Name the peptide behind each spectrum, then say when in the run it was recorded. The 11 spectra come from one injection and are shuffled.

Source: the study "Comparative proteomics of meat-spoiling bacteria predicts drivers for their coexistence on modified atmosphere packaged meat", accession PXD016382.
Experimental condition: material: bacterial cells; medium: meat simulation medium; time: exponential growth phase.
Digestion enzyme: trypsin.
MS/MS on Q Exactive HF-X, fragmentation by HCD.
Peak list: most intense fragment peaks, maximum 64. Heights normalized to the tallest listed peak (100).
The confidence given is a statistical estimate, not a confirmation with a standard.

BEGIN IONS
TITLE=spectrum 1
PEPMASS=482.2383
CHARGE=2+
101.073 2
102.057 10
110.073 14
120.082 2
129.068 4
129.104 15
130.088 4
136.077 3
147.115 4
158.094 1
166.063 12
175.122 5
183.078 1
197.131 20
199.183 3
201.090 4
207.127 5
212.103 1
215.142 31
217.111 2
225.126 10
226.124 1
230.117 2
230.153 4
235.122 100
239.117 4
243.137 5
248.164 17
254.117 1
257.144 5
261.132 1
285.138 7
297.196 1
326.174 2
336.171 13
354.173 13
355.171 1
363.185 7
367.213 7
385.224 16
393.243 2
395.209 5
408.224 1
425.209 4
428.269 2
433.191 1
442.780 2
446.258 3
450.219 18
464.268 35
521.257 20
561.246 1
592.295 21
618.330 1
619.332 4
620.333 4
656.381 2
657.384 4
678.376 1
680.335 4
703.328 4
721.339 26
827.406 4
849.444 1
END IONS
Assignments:
m/z 102.057: a1
m/z 158.094: y1-17
m/z 175.122: y1
m/z 215.142: a2
m/z 225.126: b2-18
m/z 230.117: internal-AAS
m/z 243.137: b2
m/z 261.132: y5^2
m/z 354.173: b3-18
m/z 363.185: y3
m/z 425.209: b4-18
m/z 433.191: y4-17
m/z 450.219: y4
m/z 521.257: y5
m/z 592.295: y6
m/z 703.328: y7-18
m/z 721.339: y7
Leading candidate: EIEAASGMR
Est. probability: 0.99
tR = 30.0 min

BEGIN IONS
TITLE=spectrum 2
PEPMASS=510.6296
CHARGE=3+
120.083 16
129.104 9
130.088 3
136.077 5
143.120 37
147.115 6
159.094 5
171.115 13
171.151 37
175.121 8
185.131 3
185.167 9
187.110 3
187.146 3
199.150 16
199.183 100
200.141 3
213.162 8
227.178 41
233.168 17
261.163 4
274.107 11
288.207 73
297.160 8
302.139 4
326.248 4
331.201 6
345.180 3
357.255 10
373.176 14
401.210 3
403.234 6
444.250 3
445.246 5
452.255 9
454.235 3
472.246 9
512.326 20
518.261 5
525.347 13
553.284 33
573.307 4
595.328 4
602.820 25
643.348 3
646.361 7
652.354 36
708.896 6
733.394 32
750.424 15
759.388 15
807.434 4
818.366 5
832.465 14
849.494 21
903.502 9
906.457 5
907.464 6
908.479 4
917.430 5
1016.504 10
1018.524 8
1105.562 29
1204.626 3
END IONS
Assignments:
m/z 143.120: internal-AV-28
m/z 171.115: internal-AV
m/z 175.121: y1
m/z 185.167: internal-IV-28
m/z 187.110: internal-VS
m/z 199.183: a2
m/z 213.162: internal-IV
m/z 227.178: b2
m/z 274.107: internal-SDA
m/z 288.207: y2
m/z 302.139: internal-VSD
m/z 326.248: b3
m/z 373.176: internal-VSDA
m/z 401.210: internal-VVSD
m/z 403.234: y3
m/z 452.255: y8^2
m/z 472.246: internal-KDDL
m/z 518.261: y4
m/z 553.284: y10^2
m/z 602.820: y11^2
m/z 643.348: y12-18^2
m/z 646.361: y5
m/z 652.354: y12^2
m/z 708.896: y13^2
m/z 733.394: y6
m/z 832.465: y7
m/z 903.502: y8
m/z 1018.524: y9
m/z 1105.562: y10
m/z 1204.626: y11
Leading candidate: IIVVSDAVSKDDLR
Est. probability: 0.99
Probably mixed in: IFWQNPSK, charge 2, m/z 510.28; its peaks: y1 147.115, b2 261.163, y3 331.201, y4 445.246, y5 573.307, y6 759.388, y7 906.457
tR = 43.1 min

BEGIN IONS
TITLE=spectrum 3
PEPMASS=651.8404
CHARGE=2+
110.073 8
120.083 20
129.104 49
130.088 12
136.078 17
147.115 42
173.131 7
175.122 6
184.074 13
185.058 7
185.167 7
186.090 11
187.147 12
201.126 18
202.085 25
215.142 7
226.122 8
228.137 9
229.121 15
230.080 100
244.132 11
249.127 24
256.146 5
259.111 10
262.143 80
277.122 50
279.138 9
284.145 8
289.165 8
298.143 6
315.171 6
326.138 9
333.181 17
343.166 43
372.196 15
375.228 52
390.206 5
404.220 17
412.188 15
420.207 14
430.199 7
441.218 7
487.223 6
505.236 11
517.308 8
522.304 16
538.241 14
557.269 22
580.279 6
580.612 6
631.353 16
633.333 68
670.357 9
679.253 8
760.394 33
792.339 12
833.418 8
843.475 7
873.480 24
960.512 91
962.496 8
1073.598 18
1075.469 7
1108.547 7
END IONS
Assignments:
m/z 129.104: y1-18
m/z 130.088: y1-17
m/z 147.115: y1
m/z 202.085: a2
m/z 230.080: b2
m/z 315.171: a3
m/z 326.138: b3-17
m/z 333.181: y3
m/z 343.166: b3
m/z 404.220: y4
m/z 412.188: b4-18
m/z 430.199: b4
m/z 517.308: y5
m/z 631.353: y6
m/z 760.394: y7
m/z 873.480: y8
m/z 960.512: y9
m/z 1073.598: y10
Leading candidate: NDISIENLAGEK
Est. probability: 0.99
tR = 45.3 min

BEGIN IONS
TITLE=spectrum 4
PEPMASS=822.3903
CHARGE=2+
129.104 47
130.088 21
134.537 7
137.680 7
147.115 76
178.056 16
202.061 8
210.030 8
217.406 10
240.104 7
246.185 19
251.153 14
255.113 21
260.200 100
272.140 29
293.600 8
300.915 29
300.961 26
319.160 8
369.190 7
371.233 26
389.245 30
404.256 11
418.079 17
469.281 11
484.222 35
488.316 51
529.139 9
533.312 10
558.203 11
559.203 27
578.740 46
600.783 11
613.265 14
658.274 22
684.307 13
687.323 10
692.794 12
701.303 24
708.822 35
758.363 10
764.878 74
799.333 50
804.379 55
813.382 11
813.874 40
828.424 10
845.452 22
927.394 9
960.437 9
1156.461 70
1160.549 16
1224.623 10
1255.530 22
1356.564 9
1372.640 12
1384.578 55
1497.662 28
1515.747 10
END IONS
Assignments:
m/z 129.104: y1-18
m/z 130.088: y1-17
m/z 147.115: y1
m/z 255.113: b2-17
m/z 260.200: y2
m/z 272.140: b2
m/z 369.190: b3
m/z 371.233: y3-18
m/z 389.245: y3
m/z 484.222: b4
m/z 488.316: y4
m/z 578.740: b10^2
m/z 613.265: b5
m/z 684.307: b6
m/z 692.794: b12^2
m/z 764.878: y13^2
m/z 799.333: b7
m/z 813.382: precursor-18^2
m/z 813.874: precursor-17^2
m/z 828.424: y7-17
m/z 845.452: y7
m/z 927.394: b8
m/z 1156.461: b10
m/z 1160.549: y10
m/z 1255.530: b11
m/z 1372.640: y12
m/z 1384.578: b12
m/z 1497.662: b13
Leading candidate: DRPDEADQNDVELK
Est. probability: 0.99
tR = 31.4 min

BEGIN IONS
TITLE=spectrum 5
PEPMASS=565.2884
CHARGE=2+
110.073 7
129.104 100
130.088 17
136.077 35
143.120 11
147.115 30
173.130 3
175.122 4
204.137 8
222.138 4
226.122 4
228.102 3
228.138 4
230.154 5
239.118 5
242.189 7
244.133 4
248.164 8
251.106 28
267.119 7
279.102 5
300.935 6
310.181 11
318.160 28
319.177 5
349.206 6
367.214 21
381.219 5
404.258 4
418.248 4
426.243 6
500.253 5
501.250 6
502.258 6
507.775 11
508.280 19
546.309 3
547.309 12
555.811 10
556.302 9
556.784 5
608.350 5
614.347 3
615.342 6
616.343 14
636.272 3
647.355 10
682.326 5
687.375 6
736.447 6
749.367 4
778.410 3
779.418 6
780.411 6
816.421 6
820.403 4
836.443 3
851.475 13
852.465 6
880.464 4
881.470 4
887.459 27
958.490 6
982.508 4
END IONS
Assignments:
m/z 129.104: y1-18
m/z 130.088: y1-17
m/z 136.077: Y immonium
m/z 147.115: y1
m/z 251.106: a2
m/z 279.102: b2
m/z 310.181: y2
m/z 381.219: y3
m/z 426.243: y7^2
m/z 507.775: y8^2
m/z 608.350: y5
m/z 636.272: b5
m/z 736.447: y6
m/z 820.403: b7
m/z 851.475: y7
Leading candidate: DYDKNIAYK
Est. probability: 0.99
tR = 30.0 min

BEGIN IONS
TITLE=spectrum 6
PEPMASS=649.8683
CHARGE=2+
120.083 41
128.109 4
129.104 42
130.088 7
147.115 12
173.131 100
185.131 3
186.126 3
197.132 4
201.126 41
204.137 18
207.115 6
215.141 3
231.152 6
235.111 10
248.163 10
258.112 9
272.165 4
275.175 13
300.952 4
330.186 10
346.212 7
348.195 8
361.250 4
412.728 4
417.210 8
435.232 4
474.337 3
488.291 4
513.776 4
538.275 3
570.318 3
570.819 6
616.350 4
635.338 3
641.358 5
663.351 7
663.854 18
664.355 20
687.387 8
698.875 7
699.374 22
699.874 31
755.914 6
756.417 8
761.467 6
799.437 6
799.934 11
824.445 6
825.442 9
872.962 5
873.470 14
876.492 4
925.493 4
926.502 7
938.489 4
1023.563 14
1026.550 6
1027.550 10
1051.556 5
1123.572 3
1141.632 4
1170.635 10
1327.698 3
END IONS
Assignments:
m/z 120.083: F immonium
m/z 129.104: y1-18
m/z 130.088: y1-17
m/z 147.115: y1
m/z 248.163: y2
m/z 361.250: y3
m/z 474.337: y4
m/z 538.275: b4
m/z 641.358: precursor-17^2
m/z 761.467: y6
m/z 876.492: y7
m/z 938.489: b7
m/z 1023.563: y8
m/z 1170.635: y9
Leading candidate: KFFDWTLLTK
Est. probability: 0.99
Probably mixed in: SIFSIAGEITTHAQAAAAGK, charge 3, m/z 648.68; its peaks: b2 201.126, y2 204.137, y3 275.175, y4 346.212, b3 348.195, b4 435.232, y6 488.291, y7 616.350, y8 687.387, y9 824.445, y10 925.493, y11 1026.550
tR = 57.4 min

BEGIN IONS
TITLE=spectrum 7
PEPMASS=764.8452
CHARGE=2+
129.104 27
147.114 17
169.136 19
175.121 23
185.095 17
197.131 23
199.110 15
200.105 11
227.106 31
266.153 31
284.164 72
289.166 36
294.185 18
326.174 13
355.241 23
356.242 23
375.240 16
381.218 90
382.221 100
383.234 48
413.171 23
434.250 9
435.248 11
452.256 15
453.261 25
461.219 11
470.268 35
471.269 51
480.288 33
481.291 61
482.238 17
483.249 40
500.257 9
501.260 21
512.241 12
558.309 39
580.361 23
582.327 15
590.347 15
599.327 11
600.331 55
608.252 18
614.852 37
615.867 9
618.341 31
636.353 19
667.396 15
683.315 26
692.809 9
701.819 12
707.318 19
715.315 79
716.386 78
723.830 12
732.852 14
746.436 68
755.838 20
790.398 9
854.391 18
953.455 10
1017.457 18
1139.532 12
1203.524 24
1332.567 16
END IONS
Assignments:
m/z 169.136: a2
m/z 175.121: y1
m/z 197.131: b2
m/z 289.166: y2
m/z 326.174: b3
m/z 461.219: y4
m/z 512.241: b5
m/z 608.252: y5
m/z 683.315: y12-64^2
m/z 707.318: y6
m/z 715.315: y12^2
m/z 732.852: precursor-64^2
m/z 755.838: precursor-18^2
m/z 790.398: y7-64
m/z 854.391: y7
m/z 953.455: y8-64
m/z 1017.457: y8
m/z 1139.532: y10-64
m/z 1203.524: y10
m/z 1332.567: y11
Leading candidate: VPEGEYFVM(+15.99)GDNR
Est. probability: 0.90
tR = 40.8 min

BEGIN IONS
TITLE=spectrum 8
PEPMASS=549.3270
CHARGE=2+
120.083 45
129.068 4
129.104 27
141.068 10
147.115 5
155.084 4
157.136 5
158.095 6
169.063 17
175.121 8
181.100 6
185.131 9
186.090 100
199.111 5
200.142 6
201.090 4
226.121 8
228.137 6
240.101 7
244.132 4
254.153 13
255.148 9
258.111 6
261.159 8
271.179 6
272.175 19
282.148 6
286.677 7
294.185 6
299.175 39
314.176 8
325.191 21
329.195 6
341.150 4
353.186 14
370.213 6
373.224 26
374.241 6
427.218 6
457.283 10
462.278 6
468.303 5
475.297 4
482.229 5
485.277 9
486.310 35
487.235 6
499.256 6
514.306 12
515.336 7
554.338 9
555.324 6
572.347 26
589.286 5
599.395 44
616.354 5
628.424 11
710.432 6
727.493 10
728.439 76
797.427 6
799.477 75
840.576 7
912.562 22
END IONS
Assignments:
m/z 157.136: internal-LA-28
m/z 158.095: a2
m/z 169.063: b2-17
m/z 175.121: y1
m/z 181.100: internal-TP-18
m/z 185.131: internal-LA
m/z 186.090: b2
m/z 199.111: internal-TP
m/z 200.142: internal-NL-28
m/z 201.090: internal-AE
m/z 228.137: internal-NL
m/z 255.148: y2-17
m/z 271.179: a3
m/z 272.175: y2
m/z 282.148: b3-17
m/z 299.175: b3
m/z 314.176: internal-LAE
m/z 353.186: b4-17
m/z 370.213: b4
m/z 373.224: y3
m/z 468.303: y4-18
m/z 482.229: b5-17
m/z 486.310: y4
m/z 499.256: b5
m/z 599.395: y5
m/z 710.432: y6-18
m/z 728.439: y6
m/z 799.477: y7
m/z 912.562: y8
Leading candidate: ANLAEILTPR
Est. probability: 0.99
tR = 52.7 min

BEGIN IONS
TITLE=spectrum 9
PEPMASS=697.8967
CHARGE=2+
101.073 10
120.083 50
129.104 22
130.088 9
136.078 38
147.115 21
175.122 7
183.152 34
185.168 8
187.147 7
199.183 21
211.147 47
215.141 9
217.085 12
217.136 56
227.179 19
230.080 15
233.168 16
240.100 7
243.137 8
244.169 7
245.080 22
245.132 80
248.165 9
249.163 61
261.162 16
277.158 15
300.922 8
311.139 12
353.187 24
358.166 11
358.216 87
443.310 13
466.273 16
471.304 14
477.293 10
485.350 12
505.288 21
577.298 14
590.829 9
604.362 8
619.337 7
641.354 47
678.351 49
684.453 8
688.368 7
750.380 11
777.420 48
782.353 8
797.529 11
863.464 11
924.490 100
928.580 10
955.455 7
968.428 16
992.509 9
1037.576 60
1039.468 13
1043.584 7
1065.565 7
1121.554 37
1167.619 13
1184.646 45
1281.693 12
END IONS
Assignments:
m/z 120.083: F immonium
m/z 129.104: y1-18
m/z 130.088: y1-17
m/z 147.115: y1
m/z 183.152: a2
m/z 211.147: b2
m/z 217.136: internal-PF-28
m/z 233.168: internal-FL-28
m/z 245.132: internal-PF
m/z 248.165: y2
m/z 261.162: internal-FL
m/z 358.216: b3
m/z 443.310: a4
m/z 471.304: b4
m/z 505.288: internal-PFLF
m/z 577.298: y5
m/z 641.354: y11^2
m/z 678.351: y6
m/z 777.420: y7
m/z 924.490: y8
m/z 1037.576: y9
m/z 1167.619: y10-17
m/z 1184.646: y10
m/z 1281.693: y11
Leading candidate: IPFLFVTNNTTK
Est. probability: 0.99
tR = 57.0 min

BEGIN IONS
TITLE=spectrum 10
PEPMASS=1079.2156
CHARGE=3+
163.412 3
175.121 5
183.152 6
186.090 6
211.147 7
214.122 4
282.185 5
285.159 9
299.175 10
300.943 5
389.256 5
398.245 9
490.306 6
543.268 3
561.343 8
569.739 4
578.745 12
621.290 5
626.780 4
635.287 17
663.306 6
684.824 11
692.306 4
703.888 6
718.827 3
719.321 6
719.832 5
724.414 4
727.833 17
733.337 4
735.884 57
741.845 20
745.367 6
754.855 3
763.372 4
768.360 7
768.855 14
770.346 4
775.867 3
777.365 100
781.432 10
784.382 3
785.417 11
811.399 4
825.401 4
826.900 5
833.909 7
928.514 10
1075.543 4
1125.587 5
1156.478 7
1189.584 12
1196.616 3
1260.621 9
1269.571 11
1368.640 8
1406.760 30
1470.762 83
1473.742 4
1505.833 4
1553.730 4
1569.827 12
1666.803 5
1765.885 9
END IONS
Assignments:
m/z 175.121: y1
m/z 183.152: internal-PL-28
m/z 186.090: internal-NA
m/z 211.147: internal-PL
m/z 214.122: internal-VN
m/z 282.185: internal-PLA
m/z 285.159: internal-VNA
m/z 299.175: internal-NAI
m/z 389.256: y3
m/z 398.245: internal-IVNA
m/z 490.306: y4
m/z 543.268: internal-PLANM(+15.99)
m/z 561.343: y5
m/z 569.739: b11-18^2
m/z 578.745: b11^2
m/z 626.780: b12-17^2
m/z 635.287: b12^2
m/z 684.824: b13^2
m/z 703.888: y13-64^2
m/z 724.414: y6
m/z 733.337: b14-17^2
m/z 735.884: y13^2
m/z 741.845: b14^2
m/z 768.360: b15-18^2
m/z 768.855: b15-17^2
m/z 777.365: b15^2
m/z 781.432: y7
m/z 785.417: y14^2
m/z 825.401: b16-17^2
m/z 833.909: b16^2
m/z 1075.543: y9
m/z 1125.587: y10-64
m/z 1156.478: b11
m/z 1189.584: y10
m/z 1196.616: y11-64
m/z 1260.621: y11
m/z 1269.571: b12
m/z 1368.640: b13
m/z 1406.760: y13-64
m/z 1470.762: y13
m/z 1505.833: y14-64
m/z 1553.730: b15
m/z 1569.827: y14
m/z 1666.803: b16
m/z 1765.885: b17
Leading candidate: VEGM(+15.99)EAHGNSQIVNAIVPLANM(+15.99)FGYATTLR
Est. probability: 0.99
tR = 60.2 min

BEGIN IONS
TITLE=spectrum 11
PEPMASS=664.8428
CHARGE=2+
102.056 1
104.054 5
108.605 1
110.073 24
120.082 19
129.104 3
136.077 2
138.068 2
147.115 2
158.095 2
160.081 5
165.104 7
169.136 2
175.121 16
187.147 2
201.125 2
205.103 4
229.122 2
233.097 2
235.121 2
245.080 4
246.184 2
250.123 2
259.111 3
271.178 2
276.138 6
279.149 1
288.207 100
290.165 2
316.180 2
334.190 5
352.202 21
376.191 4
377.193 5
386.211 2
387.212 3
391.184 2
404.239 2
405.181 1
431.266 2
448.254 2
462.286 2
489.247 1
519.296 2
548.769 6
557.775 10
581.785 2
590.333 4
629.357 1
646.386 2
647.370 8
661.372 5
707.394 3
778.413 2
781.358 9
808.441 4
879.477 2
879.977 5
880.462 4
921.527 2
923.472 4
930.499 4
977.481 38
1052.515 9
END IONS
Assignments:
m/z 104.054: M immonium
m/z 110.073: H immonium
m/z 120.082: F immonium
m/z 158.095: y1-17
m/z 175.121: y1
m/z 187.147: a2
m/z 334.190: b3-18
m/z 352.202: b3
m/z 391.184: y6^2
m/z 489.247: y8^2
m/z 557.775: y9^2
m/z 781.358: y6
m/z 977.481: y8
Leading candidate: TLHPVPC(+57.02)FAMR
Est. probability: 0.99
Probably mixed in: FQEDFAAAATTR, charge 2, m/z 664.32; its peaks: b2 276.138, b3 405.181, y4 448.254, y5 519.296, y6 590.333, y7 661.372, y8 808.441, y9 923.472, y10 1052.515
tR = 43.5 min